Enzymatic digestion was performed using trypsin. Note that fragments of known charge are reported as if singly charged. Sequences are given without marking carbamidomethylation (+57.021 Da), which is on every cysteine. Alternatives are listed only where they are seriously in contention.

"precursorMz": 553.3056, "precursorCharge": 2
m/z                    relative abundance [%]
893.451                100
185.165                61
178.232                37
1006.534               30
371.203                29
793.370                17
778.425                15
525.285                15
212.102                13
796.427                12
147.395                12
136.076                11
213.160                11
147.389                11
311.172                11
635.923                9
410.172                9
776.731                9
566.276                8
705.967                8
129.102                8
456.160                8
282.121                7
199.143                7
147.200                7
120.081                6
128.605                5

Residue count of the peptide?
The peptide has 9 residues.

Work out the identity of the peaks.
y3 +HSK (371.203) | y6 +FFI (778.425) | y7 +D (893.451) | y8 +L (1006.534) | b2 +VL (213.160) | y1-H2O (129.102) | a2 (185.165) | int(DFF) (410.172) | imm(F) (120.081)

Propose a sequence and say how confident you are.
- VLDFFIHSK, 98%

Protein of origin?
BRISC and BRCA1-A complex member 1-like (LOC113500464, A0A7E5W8V4, Trichoplusia ni), residues 90 to 98.